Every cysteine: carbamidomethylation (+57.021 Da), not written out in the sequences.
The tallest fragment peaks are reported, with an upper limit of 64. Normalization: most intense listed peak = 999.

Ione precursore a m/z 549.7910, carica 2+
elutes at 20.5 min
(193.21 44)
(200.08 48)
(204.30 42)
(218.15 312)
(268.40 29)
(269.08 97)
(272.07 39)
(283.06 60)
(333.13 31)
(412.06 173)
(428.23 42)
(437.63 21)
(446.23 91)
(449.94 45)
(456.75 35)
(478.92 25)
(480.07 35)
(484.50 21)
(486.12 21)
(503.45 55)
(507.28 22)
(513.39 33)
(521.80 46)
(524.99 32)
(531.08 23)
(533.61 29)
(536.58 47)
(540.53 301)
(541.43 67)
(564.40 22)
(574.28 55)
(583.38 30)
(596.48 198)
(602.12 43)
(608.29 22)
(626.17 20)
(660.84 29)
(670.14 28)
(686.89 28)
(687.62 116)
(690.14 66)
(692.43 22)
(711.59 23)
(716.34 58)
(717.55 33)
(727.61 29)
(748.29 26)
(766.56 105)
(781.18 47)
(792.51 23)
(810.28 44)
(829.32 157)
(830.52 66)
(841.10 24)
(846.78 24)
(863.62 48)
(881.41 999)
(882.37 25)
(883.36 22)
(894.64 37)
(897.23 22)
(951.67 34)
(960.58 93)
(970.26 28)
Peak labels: 218.15 (y2), 333.13 (y3), 446.23 (y4), 574.28 (y5), 283.06 (b3), 412.06 (b4), 766.56 (b7), 881.41 (b8), 200.08 (y2-H2O), 428.23 (y4-H2O), 507.28 (b5-H2O), 748.29 (b7-H2O), 540.53 (precursor-H2O^2), 882.37 (b8 iso1)
Possible peptides: {"[Gln->pyro-Glu]-QGNELKIDAK": "very strong"}
Chemical formula: C47H79N13O17 | Calculated mass: 1097.5717 Da | Share of listed intensity explained: 51% | Stretches of unproven order: Q1-N3, A9-K10

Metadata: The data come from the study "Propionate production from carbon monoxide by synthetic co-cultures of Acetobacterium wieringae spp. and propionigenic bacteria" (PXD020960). Organisms in this study: Acetobacterium wieringae and Anaerotignum neopropionicum DSM 3847. Digestion protease: trypsin. Precursors were fragmented using CID; instrument: LTQ Orbitrap. Fragment m/z values are accurate only to about 0.5.